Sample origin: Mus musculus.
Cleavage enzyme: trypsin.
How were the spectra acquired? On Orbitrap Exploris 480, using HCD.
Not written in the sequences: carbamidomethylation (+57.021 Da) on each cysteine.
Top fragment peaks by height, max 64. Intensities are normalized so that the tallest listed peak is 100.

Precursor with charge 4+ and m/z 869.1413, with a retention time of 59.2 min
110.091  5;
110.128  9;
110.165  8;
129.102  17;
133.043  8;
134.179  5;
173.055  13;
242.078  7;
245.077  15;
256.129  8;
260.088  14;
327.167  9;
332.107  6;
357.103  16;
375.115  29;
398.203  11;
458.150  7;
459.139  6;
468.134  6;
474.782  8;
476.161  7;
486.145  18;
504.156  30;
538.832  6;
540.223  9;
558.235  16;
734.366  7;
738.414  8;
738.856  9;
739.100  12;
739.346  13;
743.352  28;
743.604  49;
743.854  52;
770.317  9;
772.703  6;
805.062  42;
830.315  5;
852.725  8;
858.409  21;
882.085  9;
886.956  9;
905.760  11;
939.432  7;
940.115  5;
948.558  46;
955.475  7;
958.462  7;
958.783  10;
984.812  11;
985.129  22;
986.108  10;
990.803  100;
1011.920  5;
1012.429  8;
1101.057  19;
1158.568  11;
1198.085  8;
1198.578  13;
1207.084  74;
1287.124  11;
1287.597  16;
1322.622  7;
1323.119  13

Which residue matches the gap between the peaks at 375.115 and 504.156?
Gap: 129.041 | Match: glutamate (E) | Residue mass: 129.043

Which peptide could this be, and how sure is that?
* DGSDEPGTAACPN(+0.98)GSFHCTNTGYKPLYILSSR: near certain

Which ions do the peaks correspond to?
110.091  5 [unknown];
110.128  9 [unknown];
110.165  8 [unknown];
129.102  17 [unknown];
133.043  8 [Imm-C(cam)];
134.179  5 [unknown];
173.055  13 [b2+];
242.078  7 [b3-H2O+];
245.077  15 [int(DE)];
256.129  8 [int(PGT)];
260.088  14 [b3+];
327.167  9 [int(PGTA)];
332.107  6 [int(SDE)];
357.103  16 [b4-H2O+];
375.115  29 [b4+];
398.203  11 [int(PGTAA)];
458.150  7 [unknown];
459.139  6 [unknown];
468.134  6 [unknown];
474.782  8 [y8++];
476.161  7 [a5+];
486.145  18 [b5-H2O+];
504.156  30 [b5+];
538.832  6 [y9++];
540.223  9 [unknown];
558.235  16 [int(PGTAAC)];
734.366  7 [y19+++];
738.414  8 [y6+];
738.856  9 [unknown];
739.100  12 [unknown];
739.346  13 [unknown];
743.352  28 [unknown];
743.604  49 [unknown];
743.854  52 [unknown];
770.317  9 [unknown];
772.703  6 [y20+++];
805.062  42 [y21+++];
830.315  5 [b9+];
852.725  8 [unknown];
858.409  21 [y22+++];
882.085  9 [y23+++];
886.956  9 [y15++];
905.760  11 [y24+++];
939.432  7 [y25+++];
940.115  5 [unknown];
948.558  46 [y8+];
955.475  7 [y16++];
958.462  7 [y26+++];
958.783  10 [unknown];
984.812  11 [unknown];
985.129  22 [unknown];
986.108  10 [unknown];
990.803  100 [y27+++];
1011.920  5 [unknown];
1012.429  8 [unknown];
1101.057  19 [y19++];
1158.568  11 [y20++];
1198.085  8 [y21-H2O++];
1198.578  13 [y21-NH3++];
1207.084  74 [y21++];
1287.124  11 [y22++];
1287.597  16 [unknown];
1322.622  7 [y23++];
1323.119  13 [y23++ isotope]

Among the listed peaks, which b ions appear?
b2, b3, b4, b5 and b9.

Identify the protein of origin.
Glucosidase 2 subunit beta (Prkcsh, O08795), residues 60 to 91.